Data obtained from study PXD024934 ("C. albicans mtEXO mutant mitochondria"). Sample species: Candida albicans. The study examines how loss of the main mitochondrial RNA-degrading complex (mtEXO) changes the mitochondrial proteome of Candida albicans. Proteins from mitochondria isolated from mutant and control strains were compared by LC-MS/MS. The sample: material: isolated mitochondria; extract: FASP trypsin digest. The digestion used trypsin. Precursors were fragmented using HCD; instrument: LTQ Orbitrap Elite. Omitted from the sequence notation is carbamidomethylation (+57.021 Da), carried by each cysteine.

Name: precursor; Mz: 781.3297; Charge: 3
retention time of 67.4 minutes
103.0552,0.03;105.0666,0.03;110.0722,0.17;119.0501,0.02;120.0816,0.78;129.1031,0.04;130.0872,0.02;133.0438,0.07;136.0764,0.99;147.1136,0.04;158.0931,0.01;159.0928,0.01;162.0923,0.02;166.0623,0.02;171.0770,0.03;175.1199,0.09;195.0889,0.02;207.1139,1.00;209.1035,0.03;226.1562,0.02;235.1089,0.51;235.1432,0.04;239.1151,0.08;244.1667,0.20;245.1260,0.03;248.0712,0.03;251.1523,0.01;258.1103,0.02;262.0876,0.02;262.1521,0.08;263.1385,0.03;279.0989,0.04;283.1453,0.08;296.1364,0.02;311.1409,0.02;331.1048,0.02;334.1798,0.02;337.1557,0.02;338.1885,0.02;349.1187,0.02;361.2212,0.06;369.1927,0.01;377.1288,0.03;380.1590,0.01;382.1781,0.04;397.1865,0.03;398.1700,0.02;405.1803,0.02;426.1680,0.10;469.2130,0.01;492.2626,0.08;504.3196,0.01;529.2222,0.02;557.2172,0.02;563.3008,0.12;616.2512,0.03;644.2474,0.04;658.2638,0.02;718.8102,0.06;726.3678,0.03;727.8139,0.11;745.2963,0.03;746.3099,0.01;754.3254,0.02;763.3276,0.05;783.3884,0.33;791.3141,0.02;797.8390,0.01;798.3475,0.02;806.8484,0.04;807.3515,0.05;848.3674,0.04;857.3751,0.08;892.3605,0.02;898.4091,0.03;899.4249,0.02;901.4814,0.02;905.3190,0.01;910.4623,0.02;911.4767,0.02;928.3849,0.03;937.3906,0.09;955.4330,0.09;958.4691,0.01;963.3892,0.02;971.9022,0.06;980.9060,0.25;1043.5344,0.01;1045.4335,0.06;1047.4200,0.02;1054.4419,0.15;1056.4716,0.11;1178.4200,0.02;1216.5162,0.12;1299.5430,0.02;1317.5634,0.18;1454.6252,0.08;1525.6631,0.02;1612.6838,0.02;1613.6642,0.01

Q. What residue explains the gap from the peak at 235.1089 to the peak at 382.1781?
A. Spacing 147.0692 -> phenylalanine (F), residue mass 147.0684.

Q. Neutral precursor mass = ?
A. M = (m/z − 1.00728) × 3 = 2340.967 Da.

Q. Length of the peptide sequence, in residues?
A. The peptide is 21 residues long.

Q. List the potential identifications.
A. AYFSCTSAHTCTGDGYAMVSR
Probability: 0.99

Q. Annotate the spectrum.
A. 110.0722 -> imm H; 120.0816 -> imm F; 133.0438 -> imm C(cam); 136.0764 -> imm Y; 158.0931 -> y1-17; 175.1199 -> y1; 207.1139 -> a2; 209.1035 -> internal AH; 235.1089 -> b2; 239.1151 -> internal HT; 245.1260 -> y2-17; 248.0712 -> internal SC; 262.0876 -> internal CT; 262.1521 -> y2; 283.1453 -> internal YF-28; 296.1364 -> internal SAH; 311.1409 -> internal YF; 349.1187 -> internal SCT; 361.2212 -> y3; 382.1781 -> b3; 397.1865 -> internal TSAH; 398.1700 -> internal YFS; 469.2130 -> b4; 492.2626 -> y4; 563.3008 -> y5; 718.8102 -> y13-18^2+; 726.3678 -> y6; 727.8139 -> y13^2+; 754.3254 -> y14-18^2+; 763.3276 -> y14^2+; 783.3884 -> y7; 797.8390 -> y15-18^2+; 798.3475 -> y15-18^2+ M+1; 806.8484 -> y15^2+; 807.3515 -> y15^2+ M+1; 848.3674 -> y16-18^2+; 857.3751 -> y16^2+; 898.4091 -> y8; 928.3849 -> y17-18^2+; 937.3906 -> y17^2+; 955.4330 -> y9; 971.9022 -> y18-18^2+; 980.9060 -> y18^2+; 1045.4335 -> y19-18^2+; 1054.4419 -> y19^2+; 1216.5162 -> y11; 1299.5430 -> y12-18; 1317.5634 -> y12; 1454.6252 -> y13; 1525.6631 -> y14; 1612.6838 -> y15

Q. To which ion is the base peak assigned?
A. The peak at m/z 207.1139 is a2: the first 2 residues (AY), charge 1+, minus CO.

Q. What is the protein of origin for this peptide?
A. Succinate dehydrogenase [ubiquinone] flavoprotein subunit, mitochondrial (SDH12, Q5A1E8), residues 255 to 275.

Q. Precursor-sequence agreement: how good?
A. m/z calculated: 781.3260. Resulting error: +4.7 ppm.